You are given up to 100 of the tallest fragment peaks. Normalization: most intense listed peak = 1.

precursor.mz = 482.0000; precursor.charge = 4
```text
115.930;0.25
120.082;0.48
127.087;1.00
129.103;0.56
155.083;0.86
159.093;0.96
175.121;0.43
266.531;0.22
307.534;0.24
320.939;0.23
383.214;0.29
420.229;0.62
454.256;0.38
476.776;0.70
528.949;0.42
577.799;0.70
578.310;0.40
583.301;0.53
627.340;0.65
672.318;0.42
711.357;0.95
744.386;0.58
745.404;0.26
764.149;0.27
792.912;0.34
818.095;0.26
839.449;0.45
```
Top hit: GPWPSFVSDIKQEAAHR
Confidence: 99%
Chemical formula: C87H129N25O25; Precursor error: +6.1 ppm; Bond coverage: 12 of 16; Precursor neutral mass: 1923.971 Da; Order not shown by the fragments: G1-P2, S5-F6, S8-D9, A15-H16
Assignments:
175.121	y1+
383.214	y3+
454.256	y4+
583.301	y5+
711.357	y6+
839.449	y7+
420.229	y7++
476.776	y8++
577.799	y10++
627.340	y11++
744.386	y13++
792.912	y14++
528.949	y14+++
155.083	b2+
672.318	b6+
127.087	a2+
120.082	imm F
159.093	imm W

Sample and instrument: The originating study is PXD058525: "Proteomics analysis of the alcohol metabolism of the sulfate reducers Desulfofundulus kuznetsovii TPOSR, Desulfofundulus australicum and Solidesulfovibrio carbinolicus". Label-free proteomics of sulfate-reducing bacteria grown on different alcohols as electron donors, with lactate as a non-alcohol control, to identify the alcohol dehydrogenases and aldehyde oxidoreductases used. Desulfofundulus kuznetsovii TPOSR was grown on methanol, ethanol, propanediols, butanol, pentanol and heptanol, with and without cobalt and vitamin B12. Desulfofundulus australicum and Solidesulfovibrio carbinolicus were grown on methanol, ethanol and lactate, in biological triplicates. The sample: material: cells; genotype: wild type; treatment: electron donor: ethanol; dose: 20 mM; medium: sulfate basal medium with cobalt and vitamin B12; time: mid-exponential phase. Protein digestion was performed with trypsin. Run on Orbitrap Exploris 480, fragmented with HCD.